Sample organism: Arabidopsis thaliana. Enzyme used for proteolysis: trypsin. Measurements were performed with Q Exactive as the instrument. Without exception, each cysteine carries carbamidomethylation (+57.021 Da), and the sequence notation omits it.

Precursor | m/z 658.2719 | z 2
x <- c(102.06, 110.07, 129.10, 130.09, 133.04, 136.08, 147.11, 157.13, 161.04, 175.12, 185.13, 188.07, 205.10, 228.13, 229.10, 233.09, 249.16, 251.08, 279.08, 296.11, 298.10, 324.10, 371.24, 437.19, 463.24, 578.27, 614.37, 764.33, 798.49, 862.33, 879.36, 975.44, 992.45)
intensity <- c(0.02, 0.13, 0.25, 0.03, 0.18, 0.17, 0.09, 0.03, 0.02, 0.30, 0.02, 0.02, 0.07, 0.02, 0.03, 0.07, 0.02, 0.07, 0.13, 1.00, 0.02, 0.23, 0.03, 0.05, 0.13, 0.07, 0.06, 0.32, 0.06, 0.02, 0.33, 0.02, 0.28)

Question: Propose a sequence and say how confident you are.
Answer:
- CYLDGEDCKR (0.99)

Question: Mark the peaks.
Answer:
102.06 Imm-E
133.04 a1
136.08 Imm-Y
175.12 y1
296.11 a2
324.10 b2
437.19 b3
463.24 y3
578.27 y4
764.33 y6
862.33 y7-17
879.36 y7
992.45 y8

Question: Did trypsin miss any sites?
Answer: Missed sites: 1, after K9.

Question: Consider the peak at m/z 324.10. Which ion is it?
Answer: It is b2 at m/z 324.10: the first 2 residues (CY), charge 1+.

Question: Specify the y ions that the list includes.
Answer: y1, y3, y4, y6, y7 and y8.